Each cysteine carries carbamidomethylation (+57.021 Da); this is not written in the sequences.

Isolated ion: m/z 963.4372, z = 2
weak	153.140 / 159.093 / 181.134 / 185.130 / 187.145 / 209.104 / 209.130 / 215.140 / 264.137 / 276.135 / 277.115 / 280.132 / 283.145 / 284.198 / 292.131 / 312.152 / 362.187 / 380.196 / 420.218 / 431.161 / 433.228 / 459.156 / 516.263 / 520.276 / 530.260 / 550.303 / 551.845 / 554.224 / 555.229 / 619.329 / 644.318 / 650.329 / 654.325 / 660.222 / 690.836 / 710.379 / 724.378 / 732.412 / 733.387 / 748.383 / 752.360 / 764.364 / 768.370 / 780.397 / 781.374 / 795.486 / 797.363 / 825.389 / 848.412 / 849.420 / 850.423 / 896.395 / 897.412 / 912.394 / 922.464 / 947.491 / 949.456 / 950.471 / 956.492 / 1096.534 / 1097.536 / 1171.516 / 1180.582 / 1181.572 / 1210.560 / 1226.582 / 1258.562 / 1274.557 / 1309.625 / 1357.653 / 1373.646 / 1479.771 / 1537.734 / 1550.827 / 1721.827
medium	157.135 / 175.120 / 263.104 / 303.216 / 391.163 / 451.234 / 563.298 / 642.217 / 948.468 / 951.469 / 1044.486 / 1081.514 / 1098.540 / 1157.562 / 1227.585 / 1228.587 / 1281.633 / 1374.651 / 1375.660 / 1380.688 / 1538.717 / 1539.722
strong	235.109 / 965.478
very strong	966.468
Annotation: 303.216 [y2], 848.412 [y7], 949.456 [y8], 1096.534 [y9], 263.104 [b2], 391.163 [b3], 554.224 [b4], 897.412 [y14-NH3++], 235.109 [a2]
Hits:
* DFQYFEFTTEEADRK - 90%
Mods: none | Error: +6.2 ppm | Backbone bonds with an ion: 7 of 14 | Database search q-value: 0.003 | Protein match: Apolipophorins (A0A8R2AKU9) | Location: 2317-2331 | Species: Bombyx mori | Neutral mass: 1924.860 Da | Order not fixed by the main ion series: D1-F2, F5-E6, T9-D13, R14-K15

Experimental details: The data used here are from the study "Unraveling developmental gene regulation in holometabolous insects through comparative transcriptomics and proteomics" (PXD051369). Species of origin: Bombyx mori. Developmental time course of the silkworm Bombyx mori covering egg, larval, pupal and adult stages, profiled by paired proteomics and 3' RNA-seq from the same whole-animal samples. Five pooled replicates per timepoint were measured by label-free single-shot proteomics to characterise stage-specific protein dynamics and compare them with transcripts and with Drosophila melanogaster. Conditions of this sample: material: whole animal; time: egg, freshly laid (white); stage: egg. The enzyme used for digestion was trypsin. Instrument = Orbitrap Exploris 480; fragmentation = HCD.